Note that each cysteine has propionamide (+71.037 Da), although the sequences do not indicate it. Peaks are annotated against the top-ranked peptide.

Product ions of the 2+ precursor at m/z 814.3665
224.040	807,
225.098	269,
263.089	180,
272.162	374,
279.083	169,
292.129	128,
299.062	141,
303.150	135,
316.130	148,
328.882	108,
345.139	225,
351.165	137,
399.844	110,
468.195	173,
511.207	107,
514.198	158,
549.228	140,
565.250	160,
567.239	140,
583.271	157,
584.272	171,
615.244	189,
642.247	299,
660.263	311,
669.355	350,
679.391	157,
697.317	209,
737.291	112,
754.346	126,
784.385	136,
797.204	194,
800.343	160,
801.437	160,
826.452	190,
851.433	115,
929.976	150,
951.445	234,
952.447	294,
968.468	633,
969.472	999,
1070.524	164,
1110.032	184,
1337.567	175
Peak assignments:
- 272.162: y3
- 316.130: int PSM
- 345.139: b3
- 511.207: b5-H2O
- 583.271: int PSDPSV
- 615.244: int PSMPSD
- 642.247: b6-H2O
- 660.263: b6
- 669.355: y7
- 784.385: y8
- 951.445: y10-NH3
- 968.468: y10
Possible identities:
#1 TDQPSMPSDPSVNGPV [strong]
Elemental formula: C67H106N18O27S | Calculated monoisotopic mass: 1626.7196 Da | Precursor error: -0.7 ppm | Intensity explained: 33% | Cleavages seen: 5 of 15 | Protein: Serine/threonine-protein phosphatase 6 regulatory subunit 3 (Ppp6r3, Q922D4) | Residues: 829-844 | Organism: Mus musculus

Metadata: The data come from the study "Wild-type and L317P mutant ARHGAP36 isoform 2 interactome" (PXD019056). The sample derives from Mus musculus. Experimental condition: strain: NIH-3T3; material: fibroblast cells; treatment: retroviral transduction of ARHGAP36-LAP; time: 24 hours after transduction; medium: DMEM with 10% calf serum; extract: LAP tandem affinity purification (anti-GFP and S-protein beads), on-bead digest. The protease used was trypsin.